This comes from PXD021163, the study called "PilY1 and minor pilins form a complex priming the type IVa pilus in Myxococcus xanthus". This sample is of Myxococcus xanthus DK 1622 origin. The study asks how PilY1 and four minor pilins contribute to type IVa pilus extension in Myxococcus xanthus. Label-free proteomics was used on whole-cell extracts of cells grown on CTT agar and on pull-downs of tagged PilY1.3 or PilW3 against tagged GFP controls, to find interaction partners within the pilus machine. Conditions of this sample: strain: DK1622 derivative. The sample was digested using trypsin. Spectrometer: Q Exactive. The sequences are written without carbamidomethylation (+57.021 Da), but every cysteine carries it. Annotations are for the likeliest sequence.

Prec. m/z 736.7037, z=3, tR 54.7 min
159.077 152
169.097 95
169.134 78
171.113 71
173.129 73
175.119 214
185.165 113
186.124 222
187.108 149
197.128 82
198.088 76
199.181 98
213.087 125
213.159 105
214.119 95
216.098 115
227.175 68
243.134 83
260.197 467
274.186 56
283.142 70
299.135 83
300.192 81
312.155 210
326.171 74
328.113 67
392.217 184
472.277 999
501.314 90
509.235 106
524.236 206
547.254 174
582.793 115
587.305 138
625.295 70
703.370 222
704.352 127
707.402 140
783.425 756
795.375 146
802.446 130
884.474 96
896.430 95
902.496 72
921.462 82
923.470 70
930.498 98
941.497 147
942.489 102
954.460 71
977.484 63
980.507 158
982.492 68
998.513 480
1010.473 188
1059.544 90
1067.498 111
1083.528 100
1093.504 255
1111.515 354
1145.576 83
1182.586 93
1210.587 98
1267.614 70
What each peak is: 260.197 -> y2 +IK, 472.277 -> y4 +PD, 587.305 -> y5 +D, 783.425 -> y7 +PV, 392.217 -> y7(2+), 884.474 -> y8 +T, 941.497 -> y9 +G, 998.513 -> y10 +G, 214.119 -> b2 +NV, 795.375 -> b6, 896.430 -> b7 +T, 1010.473 -> b9 +GG, 1111.515 -> b10 +T, 1210.587 -> b11 +V, 1267.614 -> b12 +G, 980.507 -> y10-18, 1093.504 -> b10-18, 547.254 -> b10-18(2+), 186.124 -> a2, 1083.528 -> a10, 1182.586 -> a11, 159.077 -> internal-TG, 169.134 -> internal-PV-28, 197.128 -> internal-PV, 198.088 -> internal-TGG-18, 213.087 -> internal-DP, 216.098 -> internal-TGG, 312.155 -> internal-PVD, 326.171 -> internal-PDI, 328.113 -> internal-DPD, 524.236 -> internal-PVDPD
Assignment: NVN[+0.9840]RFYTGGTVGGTPVDPDIK
Probability: 80%
Next best: N[+0.9840]VNRFYTGGTVGGTPVDPDIK - 15%